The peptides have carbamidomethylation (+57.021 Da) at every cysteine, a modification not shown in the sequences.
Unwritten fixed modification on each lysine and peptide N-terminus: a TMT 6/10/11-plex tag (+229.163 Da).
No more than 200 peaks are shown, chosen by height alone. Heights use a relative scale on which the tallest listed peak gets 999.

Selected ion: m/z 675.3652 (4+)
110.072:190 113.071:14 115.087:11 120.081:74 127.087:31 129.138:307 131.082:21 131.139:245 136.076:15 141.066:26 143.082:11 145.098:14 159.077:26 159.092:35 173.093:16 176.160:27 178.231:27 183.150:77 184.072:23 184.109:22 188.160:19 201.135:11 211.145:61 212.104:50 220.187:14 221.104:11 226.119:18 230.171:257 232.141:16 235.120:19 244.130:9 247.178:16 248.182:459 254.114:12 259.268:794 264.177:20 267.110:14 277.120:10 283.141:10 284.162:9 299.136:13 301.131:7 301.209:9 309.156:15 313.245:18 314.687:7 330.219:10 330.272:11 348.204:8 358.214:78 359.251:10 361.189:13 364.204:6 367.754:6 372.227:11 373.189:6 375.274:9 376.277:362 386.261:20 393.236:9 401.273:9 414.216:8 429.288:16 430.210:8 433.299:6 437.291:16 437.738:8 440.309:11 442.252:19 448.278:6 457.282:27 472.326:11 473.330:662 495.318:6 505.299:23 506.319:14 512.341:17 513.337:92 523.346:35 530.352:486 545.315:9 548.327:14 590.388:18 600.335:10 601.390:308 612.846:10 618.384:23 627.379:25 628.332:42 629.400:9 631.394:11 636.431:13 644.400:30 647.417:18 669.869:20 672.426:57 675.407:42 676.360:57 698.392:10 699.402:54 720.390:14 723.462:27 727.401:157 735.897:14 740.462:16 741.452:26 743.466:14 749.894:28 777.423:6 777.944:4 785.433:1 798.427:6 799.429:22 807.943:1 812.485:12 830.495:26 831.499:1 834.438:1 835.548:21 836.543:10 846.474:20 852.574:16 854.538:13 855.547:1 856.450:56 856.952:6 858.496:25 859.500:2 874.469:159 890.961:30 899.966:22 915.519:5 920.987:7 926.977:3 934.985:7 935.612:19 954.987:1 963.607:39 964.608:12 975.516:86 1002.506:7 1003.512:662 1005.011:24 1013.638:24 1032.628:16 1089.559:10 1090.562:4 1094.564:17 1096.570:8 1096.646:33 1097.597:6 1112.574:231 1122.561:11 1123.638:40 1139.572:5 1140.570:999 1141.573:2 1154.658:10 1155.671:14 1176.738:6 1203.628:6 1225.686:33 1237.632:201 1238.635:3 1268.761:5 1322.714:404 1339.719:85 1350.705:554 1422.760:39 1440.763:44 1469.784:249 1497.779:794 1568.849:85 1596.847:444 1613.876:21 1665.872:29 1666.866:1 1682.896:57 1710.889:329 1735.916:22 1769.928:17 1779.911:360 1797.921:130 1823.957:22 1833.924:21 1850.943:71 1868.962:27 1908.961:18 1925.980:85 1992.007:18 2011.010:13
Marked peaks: 376.28 (y1 +K), 473.33 (y2 +P), 530.35 (y3 +G), 601.39 (y4 +A), 672.43 (y5 +A), 830.50 (y7 +GT), 442.25 (b2 +Q(-nh3)T), 628.33 (b3 +W), 727.40 (b4 +V), 874.47 (b5 +F), 1003.51 (b6 +E), 1140.57 (b7 +H), 1237.63 (b8 +P), 1350.71 (b9 +I), 1497.78 (b10 +F), 1596.85 (b11 +V), 1710.89 (b12 +N), 1797.92 (b13 +S), 1868.96 (b14 +A), 934.99 (b14++), 1925.98 (b15 +G), 359.25 (y1-NH3), 512.34 (y3-H2O), 812.49 (y7-H2O), 1122.56 (b7-H2O), 1779.91 (b13-H2O), 1850.94 (b14-H2O), 1908.96 (b15-NH3), 954.99 (b15-NH3++), 1005.01 (b16-H2O++), 600.34 (a3), 699.40 (a4), 846.47 (a5), 975.52 (a6), 1112.57 (a7), 1322.71 (a9), 1469.78 (a10), 1568.85 (a11), 1682.90 (a12), 1769.93 (a13), 115.09 (int(AA-CO)), 131.08 (int(SA-CO)), 141.07 (int(SA-H2O)), 143.08 (int(AA)), 145.10 (int(TA-CO)), 159.08 (int(SA)), 173.09 (int(TA)), 183.15 (int(PI-CO)), 211.15 (int(PI)), 226.12 (int(AGP)), 235.12 (int(HP)), 244.13 (int(TAA)), 267.11 (int(EH)), 277.12 (int(FE)), 348.20 (int(HPI)), 358.21 (int(PIF)), 361.19 (int(FVN)), 457.28 (int(PIFV)), 110.07 (imm(H)), 120.08 (imm(F)), 159.09 (imm(W)), 230.17 (cleaved tag), 129.14 (reporter ion), 131.14 (reporter ion), 831.50 (y7 iso1), 1141.57 (b7 iso1), 1238.64 (b8 iso1)
Candidate: Q(-nh3)TWVFEHPIFVNSAGTAAGPK
Chance of being right: 0.75
Alternatives: -
Measured neutral mass: 2697.432 Da

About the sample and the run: Source species: Bacillus subtilis PY79. Experimental condition: strain: PY79; material: mature spores; extract: high pH reversed-phase peptide fraction; fraction: 8. Protease used: trypsin. Mass spectrometer: Orbitrap Fusion.